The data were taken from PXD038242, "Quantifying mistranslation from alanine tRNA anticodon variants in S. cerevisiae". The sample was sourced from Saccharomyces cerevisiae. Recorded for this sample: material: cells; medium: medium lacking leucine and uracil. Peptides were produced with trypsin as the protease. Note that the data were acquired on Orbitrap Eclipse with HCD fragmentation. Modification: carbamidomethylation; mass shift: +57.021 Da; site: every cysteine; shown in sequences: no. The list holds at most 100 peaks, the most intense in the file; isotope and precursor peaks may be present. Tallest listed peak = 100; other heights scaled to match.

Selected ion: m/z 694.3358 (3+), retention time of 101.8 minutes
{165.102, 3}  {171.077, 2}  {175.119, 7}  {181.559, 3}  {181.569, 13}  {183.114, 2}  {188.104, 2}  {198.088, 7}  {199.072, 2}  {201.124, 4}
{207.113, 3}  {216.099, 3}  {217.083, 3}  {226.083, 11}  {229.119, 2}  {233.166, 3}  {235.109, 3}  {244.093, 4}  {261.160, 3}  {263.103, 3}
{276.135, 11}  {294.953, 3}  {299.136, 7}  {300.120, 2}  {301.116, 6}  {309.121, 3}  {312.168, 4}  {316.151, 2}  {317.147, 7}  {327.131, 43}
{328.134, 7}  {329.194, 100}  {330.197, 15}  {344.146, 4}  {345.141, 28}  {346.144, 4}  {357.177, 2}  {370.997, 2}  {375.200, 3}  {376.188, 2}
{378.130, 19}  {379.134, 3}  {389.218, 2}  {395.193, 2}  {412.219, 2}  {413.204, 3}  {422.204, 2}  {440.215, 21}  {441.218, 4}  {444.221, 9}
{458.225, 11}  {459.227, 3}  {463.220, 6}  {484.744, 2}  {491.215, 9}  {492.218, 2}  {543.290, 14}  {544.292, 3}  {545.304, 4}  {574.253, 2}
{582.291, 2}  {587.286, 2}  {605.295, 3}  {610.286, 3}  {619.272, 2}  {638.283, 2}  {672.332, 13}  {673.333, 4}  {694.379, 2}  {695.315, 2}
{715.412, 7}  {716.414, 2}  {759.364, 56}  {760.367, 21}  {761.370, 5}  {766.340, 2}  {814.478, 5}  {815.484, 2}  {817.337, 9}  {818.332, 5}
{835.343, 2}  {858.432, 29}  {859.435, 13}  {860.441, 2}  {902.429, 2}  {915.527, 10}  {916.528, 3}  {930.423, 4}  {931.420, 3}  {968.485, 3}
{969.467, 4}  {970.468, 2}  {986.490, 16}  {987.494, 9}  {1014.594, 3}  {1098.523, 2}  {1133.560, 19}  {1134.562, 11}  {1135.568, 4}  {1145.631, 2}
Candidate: (+42.01)-SNTLFDDIFQVSEVDPGR, probability 99%
Modifications: acetylation on the N-terminus
Molecular formula: C91H137N23O33
Theoretical neutral mass: 2079.9749 Da
Error: +5.1 ppm
Explained intensity: 82%
Cleavages seen: 14 of 17
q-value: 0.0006
Source protein: DNA-directed RNA polymerases I, II, and III subunit RPABC3 (RPB8, P20436)
Position in protein: 2-19
Organism: Saccharomyces cerevisiae
Observed mass: 2079.986 Da
Residues the ladder does not order: S1-N2, P16-G17
Marked peaks:
| m/z | ion |
|---|---|
| 165.102 | y3^2 |
| 175.119 | y1 |
| 199.072 | internal SE-18 |
| 201.124 | internal DI-28 |
| 216.099 | a2 |
| 217.083 | internal SE |
| 226.083 | b2-18 |
| 229.119 | internal DI |
| 233.166 | internal LF-28 |
| 235.109 | internal FD-28 |
| 244.093 | b2 |
| 261.160 | internal LF |
| 263.103 | internal FD |
| 276.135 | internal FQ |
| 312.168 | y3-17 |
| 316.151 | internal VSE |
| 317.147 | a3 |
| 327.131 | b3-18 |
| 328.134 | b3-18+i |
| 329.194 | y3 |
| 330.197 | y3+i |
| 344.146 | internal DDI |
| 345.141 | b3 |
| 346.144 | b3+i |
| 375.200 | internal FQV |
| 376.188 | internal LFD |
| 378.130 | internal FDD |
| 379.134 | internal FDD+i |
| 389.218 | internal IFQ |
| 440.215 | b4-18 |
| 441.218 | b4-18+i |
| 444.221 | y4 |
| 458.225 | b4 |
| 459.227 | b4+i |
| 484.744 | y9-18^2 |
| 491.215 | internal LFDD |
| 492.218 | internal LFDD+i |
| 543.290 | y5 |
| 544.292 | y5+i |
| 587.286 | b5-18 |
| 605.295 | b5 |
| 672.332 | y6 |
| 673.333 | y6+i |
| 759.364 | y7 |
| 760.367 | y7+i |
| 761.370 | y7+2i |
| 817.337 | b7-18 |
| 835.343 | b7 |
| 858.432 | y8 |
| 859.435 | y8+i |
| 860.441 | y8+2i |
| 930.423 | b8-18 |
| 931.420 | b8-18+i |
| 968.485 | y9-18 |
| 969.467 | y9-17 |
| 970.468 | y9-17+i |
| 986.490 | y9 |
| 987.494 | y9+i |
| 1133.560 | y10 |
| 1134.562 | y10+i |
| 1135.568 | y10+2i |